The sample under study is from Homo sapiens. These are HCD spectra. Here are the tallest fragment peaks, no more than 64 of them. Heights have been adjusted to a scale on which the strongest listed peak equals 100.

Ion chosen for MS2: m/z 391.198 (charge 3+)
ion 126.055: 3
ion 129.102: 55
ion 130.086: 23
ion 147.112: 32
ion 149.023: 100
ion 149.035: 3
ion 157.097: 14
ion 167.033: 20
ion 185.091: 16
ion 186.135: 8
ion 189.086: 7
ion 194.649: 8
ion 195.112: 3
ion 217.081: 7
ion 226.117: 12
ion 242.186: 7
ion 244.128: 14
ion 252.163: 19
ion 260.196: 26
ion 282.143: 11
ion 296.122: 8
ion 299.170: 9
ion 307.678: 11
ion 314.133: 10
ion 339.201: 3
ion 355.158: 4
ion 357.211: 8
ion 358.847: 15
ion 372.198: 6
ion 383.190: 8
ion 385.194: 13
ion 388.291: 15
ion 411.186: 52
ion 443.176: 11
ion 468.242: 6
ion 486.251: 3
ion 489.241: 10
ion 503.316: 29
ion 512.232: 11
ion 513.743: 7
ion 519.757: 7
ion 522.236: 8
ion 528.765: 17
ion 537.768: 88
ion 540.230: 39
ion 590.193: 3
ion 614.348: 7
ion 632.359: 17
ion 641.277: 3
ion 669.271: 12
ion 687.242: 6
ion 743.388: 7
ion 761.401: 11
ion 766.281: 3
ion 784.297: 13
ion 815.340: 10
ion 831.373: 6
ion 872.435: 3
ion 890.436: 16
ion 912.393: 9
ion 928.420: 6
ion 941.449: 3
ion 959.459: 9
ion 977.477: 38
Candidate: PPSEEEDKIK - 99%
Elemental formula: C50H82N12O20
Theoretical neutral mass: 1170.5768 Da
Protein's organism: Homo sapiens
Order taken from the database: none
Fragment ions: 129.102 is y1-H2O; 130.086 is y1-NH3; 147.112 is y1; 157.097 is int. PS-CO; 185.091 is int. PS; 186.135 is y3-NH3 2+; 189.086 is int. SE-CO; 194.649 is y3 2+; 195.112 is b2; 217.081 is int. SE; 242.186 is y2-H2O; 244.128 is int. DK; 252.163 is y4 2+; 260.196 is y2; 282.143 is b3; 296.122 is int. PSE-H2O; 307.678 is y5-H2O 2+; 314.133 is int. PSE; 357.211 is int. DKI; 358.847 is y9 3+; 372.198 is y6-H2O 2+; 383.190 is a4; 385.194 is p-H2O 3+; 388.291 is y3; 411.186 is b4; 443.176 is int. PSEE; 486.251 is int. EDKI; 489.241 is y8 2+; 503.316 is y4; 512.232 is a5; 528.765 is y9-H2O 2+; 537.768 is y9 2+; 540.230 is b5; 614.348 is y5-H2O; 632.359 is y5; 641.277 is a6; 669.271 is b6; 687.242 is int. PSEEED; 743.388 is y6-H2O; 761.401 is y6; 766.281 is b7-H2O; 784.297 is b7; 872.435 is y7-H2O; 890.436 is y7; 912.393 is b8; 959.459 is y8-H2O; 977.477 is y8